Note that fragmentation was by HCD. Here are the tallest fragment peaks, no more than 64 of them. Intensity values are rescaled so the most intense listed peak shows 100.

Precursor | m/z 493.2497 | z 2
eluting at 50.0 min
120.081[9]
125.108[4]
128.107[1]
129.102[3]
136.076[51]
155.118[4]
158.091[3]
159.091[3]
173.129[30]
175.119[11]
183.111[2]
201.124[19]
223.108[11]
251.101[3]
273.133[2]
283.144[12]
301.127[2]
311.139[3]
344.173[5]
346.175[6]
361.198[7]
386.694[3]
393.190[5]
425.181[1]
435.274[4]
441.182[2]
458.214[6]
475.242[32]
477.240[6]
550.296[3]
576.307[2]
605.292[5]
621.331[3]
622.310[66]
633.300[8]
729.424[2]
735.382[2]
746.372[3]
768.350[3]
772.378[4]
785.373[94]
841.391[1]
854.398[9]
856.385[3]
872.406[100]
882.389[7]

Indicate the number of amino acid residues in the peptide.
Length: 7 residues.

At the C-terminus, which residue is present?
Arginine (R).

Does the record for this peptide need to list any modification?
No.

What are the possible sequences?
1. LSYFNWR	confident, 99%

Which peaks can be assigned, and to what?
- F immonium, 120.08
- Y immonium, 136.08
- y1-NH3, 158.09
- W immonium, 159.09
- a2, 173.13
- y1, 175.12
- b2-H2O, 183.11
- b2, 201.12
- int(SY-CO), 223.11
- int(SY), 251.10
- int(YF-CO), 283.14
- int(YF), 311.14
- y2-NH3, 344.17
- b3-H2O, 346.18
- y2, 361.20
- y5++, 393.19
- int(YFN), 425.18
- y3-NH3, 458.21
- y3, 475.24
- y4, 622.31
- y5-NH3, 768.35
- y5, 785.37
- y6-H2O, 854.40
- y6, 872.41

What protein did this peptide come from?
4-galactosyl-N-acetylglucosaminide 3-alpha-L-fucosyltransferase 9 (FUT9, Q9Y231), residues 313 to 319.